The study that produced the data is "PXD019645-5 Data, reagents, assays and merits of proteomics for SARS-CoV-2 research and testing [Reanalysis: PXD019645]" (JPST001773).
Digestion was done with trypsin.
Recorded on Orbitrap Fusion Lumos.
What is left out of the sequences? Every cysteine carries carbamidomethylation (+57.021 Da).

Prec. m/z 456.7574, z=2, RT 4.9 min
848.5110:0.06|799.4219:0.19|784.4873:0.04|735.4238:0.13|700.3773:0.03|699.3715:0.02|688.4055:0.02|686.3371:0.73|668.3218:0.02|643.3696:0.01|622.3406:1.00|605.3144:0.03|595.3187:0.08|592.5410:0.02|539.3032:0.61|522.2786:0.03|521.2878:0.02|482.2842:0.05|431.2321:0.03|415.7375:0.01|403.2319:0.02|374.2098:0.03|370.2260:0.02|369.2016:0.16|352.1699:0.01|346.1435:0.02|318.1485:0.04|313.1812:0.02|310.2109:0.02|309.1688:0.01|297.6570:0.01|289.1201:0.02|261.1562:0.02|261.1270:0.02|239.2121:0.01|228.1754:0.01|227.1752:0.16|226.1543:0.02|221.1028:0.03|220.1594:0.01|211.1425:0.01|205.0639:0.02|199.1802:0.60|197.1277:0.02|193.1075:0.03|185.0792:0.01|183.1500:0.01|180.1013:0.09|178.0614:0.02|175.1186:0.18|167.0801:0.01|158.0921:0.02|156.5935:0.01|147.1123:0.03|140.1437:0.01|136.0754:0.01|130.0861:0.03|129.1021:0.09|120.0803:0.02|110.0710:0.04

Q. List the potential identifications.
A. LIM[Oxidation]GIGHR
Certainty: almost certain, 99%
Competing matches: -

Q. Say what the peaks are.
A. 110.0710 H immonium | 158.0921 y1-NH3 | 175.1186 y1 | 199.1802 a2 | 205.0639 int. M[Oxidation]G | 227.1752 b2 | 261.1270 int. IM[Oxidation] | 310.2109 b3-CH4SO | 318.1485 int. IM[Oxidation]G | 352.1699 y3-NH3 | 369.2016 y3 | 374.2098 b3 | 431.2321 b4 | 482.2842 y4 | 522.2786 y5-NH3 | 539.3032 y5 | 622.3406 y6-CH4SO | 686.3371 y6 | 735.4238 y7-CH4SO | 799.4219 y7

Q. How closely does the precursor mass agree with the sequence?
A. The computed m/z is 456.7578; the error is therefore -0.9 ppm.

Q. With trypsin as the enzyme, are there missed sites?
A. Missed sites: 0.

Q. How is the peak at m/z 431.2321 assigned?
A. Ion: b4. m/z: 431.2321. Corresponds to the first 4 residues (LIMG), charge 1+.

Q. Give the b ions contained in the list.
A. b2, b3 and b4.